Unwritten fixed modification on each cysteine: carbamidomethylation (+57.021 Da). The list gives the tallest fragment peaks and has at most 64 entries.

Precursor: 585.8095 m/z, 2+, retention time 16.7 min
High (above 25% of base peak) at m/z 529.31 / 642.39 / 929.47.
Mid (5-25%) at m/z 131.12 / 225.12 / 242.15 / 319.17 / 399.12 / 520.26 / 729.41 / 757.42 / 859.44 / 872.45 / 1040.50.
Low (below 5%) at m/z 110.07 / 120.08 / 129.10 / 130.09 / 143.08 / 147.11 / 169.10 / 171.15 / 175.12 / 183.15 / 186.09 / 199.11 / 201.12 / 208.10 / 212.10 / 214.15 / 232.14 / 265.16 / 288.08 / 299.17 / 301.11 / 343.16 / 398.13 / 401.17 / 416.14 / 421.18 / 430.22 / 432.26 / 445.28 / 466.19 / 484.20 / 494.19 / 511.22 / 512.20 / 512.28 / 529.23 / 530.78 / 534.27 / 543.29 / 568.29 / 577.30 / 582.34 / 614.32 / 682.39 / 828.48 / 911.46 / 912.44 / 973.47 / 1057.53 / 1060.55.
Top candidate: LQGDDIPISGR
Estimated confidence: 0.99
PTMs: none | Theoretical neutral mass: 1169.6041 Da | Precursor mass error: +0.3 ppm | Bond coverage: 10 of 10 | Source protein: 3'3'-cGAMP-specific phosphodiesterase 2 (VC_A0210, Q9KMV8) | Position in protein: 450-460 | Protein's organism: Vibrio cholerae | Order taken from the database: none
Annotated peaks: 175.12 (y1), 232.14 (y2), 319.17 (y3), 432.26 (y4), 529.31 (y5), 265.16 (y5^2), 642.39 (y6), 757.42 (y7), 872.45 (y8), 929.47 (y9), 1057.53 (y10), 242.15 (b2), 299.17 (b3), 512.28 (y5-NH3), 911.46 (y9-H2O), 912.44 (y9-NH3), 1040.50 (y10-NH3), 520.26 (y10-H2O^2), 225.12 (b2-NH3), 511.22 (b5-H2O), 512.20 (b5-NH3), 214.15 (a2), 186.09 (int QG), 201.12 (int IS), 288.08 (int GDD), 301.11 (int QGD), 401.17 (int GDDI), 416.14 (int QGDD)

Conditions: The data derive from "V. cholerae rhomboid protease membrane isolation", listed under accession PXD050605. The sample originates from Vibrio cholerae O1 biovar El Tor str. N16961. Recorded for this sample: strain: N16961; material: membrane fraction; fraction: gel band 10. Digested with trypsin. These spectra were measured on Orbitrap Fusion Lumos.